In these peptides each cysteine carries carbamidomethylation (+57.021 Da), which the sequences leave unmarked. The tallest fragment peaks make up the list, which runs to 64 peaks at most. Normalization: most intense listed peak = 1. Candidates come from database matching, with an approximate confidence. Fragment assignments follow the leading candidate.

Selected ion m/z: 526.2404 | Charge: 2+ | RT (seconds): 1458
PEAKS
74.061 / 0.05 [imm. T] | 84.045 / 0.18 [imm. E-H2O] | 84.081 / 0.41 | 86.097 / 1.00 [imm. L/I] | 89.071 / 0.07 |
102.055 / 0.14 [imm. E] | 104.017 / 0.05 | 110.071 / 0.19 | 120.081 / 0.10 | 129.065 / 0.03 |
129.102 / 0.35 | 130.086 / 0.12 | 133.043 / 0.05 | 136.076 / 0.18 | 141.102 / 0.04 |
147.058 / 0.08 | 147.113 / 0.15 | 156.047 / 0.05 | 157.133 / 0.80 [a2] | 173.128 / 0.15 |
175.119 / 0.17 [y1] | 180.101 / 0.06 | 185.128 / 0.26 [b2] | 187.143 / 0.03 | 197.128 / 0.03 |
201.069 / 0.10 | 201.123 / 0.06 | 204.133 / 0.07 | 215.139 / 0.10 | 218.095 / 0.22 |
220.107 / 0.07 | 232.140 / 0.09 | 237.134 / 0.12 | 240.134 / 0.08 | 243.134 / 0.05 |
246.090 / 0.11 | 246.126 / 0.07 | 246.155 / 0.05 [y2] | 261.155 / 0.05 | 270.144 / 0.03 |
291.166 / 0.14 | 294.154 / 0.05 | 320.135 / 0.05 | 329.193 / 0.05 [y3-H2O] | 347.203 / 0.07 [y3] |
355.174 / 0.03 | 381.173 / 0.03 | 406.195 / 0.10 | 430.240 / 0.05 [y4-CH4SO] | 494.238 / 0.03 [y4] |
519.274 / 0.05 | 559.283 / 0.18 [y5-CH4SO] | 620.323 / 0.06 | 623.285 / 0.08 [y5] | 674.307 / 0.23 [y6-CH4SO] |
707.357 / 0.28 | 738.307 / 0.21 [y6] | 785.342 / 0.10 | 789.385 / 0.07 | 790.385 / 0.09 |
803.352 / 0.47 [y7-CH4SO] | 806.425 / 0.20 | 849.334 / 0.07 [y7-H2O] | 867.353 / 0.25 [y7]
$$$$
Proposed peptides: {"ALEDEM[+15.9949]TAR": 0.99}
Modifications: oxidation on M6 | Molecular formula: C41H70N12O18S | Precursor error: +1.0 ppm | Bonds covered: 7 of 8 | Protein match: Spectrin beta chain (MEDL_33066, A0A8S3SNE2) | Position in protein: 634-642 | Organism: Mytilus edulis | Measured neutral mass: 1050.466 Da | Order taken from the database: A1-L2

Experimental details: The sample under study is from Mytilus edulis. Sample conditions: material: digestive gland mitochondria; extract: phosphoprotein enrichment; treatment: normoxic control. The peptides result from digestion with trypsin. Data were collected on Q Exactive.